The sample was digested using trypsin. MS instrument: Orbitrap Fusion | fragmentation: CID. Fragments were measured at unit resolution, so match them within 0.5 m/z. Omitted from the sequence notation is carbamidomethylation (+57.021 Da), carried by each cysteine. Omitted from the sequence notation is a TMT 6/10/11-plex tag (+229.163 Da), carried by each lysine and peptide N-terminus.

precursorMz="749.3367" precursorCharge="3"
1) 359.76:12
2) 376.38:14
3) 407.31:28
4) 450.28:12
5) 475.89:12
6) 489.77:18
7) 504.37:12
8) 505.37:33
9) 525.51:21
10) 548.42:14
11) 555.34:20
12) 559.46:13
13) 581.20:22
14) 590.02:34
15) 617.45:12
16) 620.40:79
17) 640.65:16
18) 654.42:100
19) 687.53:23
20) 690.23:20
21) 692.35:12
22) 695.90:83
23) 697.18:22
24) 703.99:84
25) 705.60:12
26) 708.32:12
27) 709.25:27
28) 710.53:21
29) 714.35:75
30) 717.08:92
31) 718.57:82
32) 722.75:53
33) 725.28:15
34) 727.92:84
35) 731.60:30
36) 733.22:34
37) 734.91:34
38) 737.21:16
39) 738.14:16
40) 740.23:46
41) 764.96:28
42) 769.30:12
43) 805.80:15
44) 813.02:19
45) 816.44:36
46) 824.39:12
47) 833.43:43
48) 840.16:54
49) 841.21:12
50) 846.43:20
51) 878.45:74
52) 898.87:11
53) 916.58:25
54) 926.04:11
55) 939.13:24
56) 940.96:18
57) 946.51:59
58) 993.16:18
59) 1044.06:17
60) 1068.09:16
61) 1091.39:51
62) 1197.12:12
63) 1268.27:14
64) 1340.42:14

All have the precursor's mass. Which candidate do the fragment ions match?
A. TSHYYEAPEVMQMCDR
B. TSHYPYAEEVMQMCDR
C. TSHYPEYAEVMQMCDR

TSHYPYAEEVMQMCDR, listed as B.

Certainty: 99%
Assignments:
359.76 → b(4)++
450.28 → y(3)
489.77 → b(6)++
555.34 → b(3)
581.20 → y(4)
590.02 → b(8)++
654.42 → b(9)++
703.99 → b(10)++
709.25 → y(5)
718.57 → b(4)
764.96 → y(12)++
769.30 → b(11)++
824.39 → b(12)-H2O++
833.43 → b(12)++
840.16 → y(6)
841.21 → y(6) isotope
846.43 → y(13)++
898.87 → b(13)++
939.13 → y(7)